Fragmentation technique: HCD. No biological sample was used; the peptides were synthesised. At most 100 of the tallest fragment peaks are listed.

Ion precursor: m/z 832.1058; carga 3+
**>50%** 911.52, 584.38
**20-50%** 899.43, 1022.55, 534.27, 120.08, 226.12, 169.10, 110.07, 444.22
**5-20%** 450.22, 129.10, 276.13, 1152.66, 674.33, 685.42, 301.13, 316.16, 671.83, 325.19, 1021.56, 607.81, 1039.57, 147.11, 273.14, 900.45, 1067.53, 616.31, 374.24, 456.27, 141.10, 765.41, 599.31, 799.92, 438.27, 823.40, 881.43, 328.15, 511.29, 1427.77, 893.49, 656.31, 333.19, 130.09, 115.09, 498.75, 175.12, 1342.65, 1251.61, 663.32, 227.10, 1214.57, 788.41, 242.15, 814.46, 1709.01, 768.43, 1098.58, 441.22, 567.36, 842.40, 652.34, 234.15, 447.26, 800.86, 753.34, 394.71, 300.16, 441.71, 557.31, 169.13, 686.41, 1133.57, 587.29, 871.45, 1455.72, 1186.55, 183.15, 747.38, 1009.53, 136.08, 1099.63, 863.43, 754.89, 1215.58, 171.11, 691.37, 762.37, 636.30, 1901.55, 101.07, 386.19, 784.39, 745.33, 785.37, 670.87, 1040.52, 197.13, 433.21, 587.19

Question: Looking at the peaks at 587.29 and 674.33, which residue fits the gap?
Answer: Taking the difference yields 87.04, in agreement with serine (S), residue mass 87.03.

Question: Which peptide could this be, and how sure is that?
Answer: HYKSASPQPAFQIQPETPLNLK [0.99]

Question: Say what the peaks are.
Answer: 101.07 [imm(Q)] | 110.07 [imm(H)] | 120.08 [imm(F)] | 129.10 [y1-H2O] | 130.09 [y1-NH3] | 136.08 [imm(Y)] | 141.10 [int(PA-CO)] | 147.11 [y1] | 169.10 [int(PA)] | 226.12 [int(PQ)] | 227.10 [int(PE)] | 242.15 [int(QI)] | 273.14 [a2] | 276.13 [int(FQ)] | 301.13 [b2] | 316.16 [int(PAF)] | 325.19 [int(PLN)] | 328.15 [int(PET)] | 374.24 [y3] | 386.19 [b7(2+)] | 438.27 [int(PLNL)] | 441.22 [b8-H2O(2+)] | 441.71 [b8-NH3(2+)] | 444.22 [int(QPAF)] | 447.26 [y8-H2O(2+)] | 450.22 [b8(2+)] | 456.27 [y8(2+)] | 498.75 [b9(2+)] | 511.29 [y9-H2O(2+)] | 534.27 [b10(2+)] | 557.31 [int(PAFQI)] | 567.36 [y5-NH3] | 584.38 [y5] | 587.29 [b5] | 607.81 [b11(2+)] | 656.31 [b6-H2O] | 663.32 [b12-NH3(2+)] | 671.83 [b12(2+)] | 674.33 [b6] | 685.42 [y6] | 814.46 [y7] | 881.43 [b8-H2O] | 893.49 [y8-H2O] | 899.43 [b8] | 911.52 [y8] | 1021.56 [y9-H2O] | 1022.55 [y9-NH3] | 1039.57 [y9] | 1067.53 [b10] | 1152.66 [y10] | 1342.65 [b12] | 1427.77 [y12] | 1455.72 [b13]

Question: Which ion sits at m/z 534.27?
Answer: At m/z 534.27: b10(2+), corresponding to the first 10 residues (HYKSASPQPA), charge 2+.

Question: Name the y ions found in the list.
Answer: y1, y3, y5, y6, y7, y8, y9, y10 and y12.

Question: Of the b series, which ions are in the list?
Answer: b2, b5, b6, b7, b8, b9, b10, b11, b12 and b13.

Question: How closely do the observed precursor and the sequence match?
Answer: Theoretical m/z 832.1078; mass error -2.4 ppm.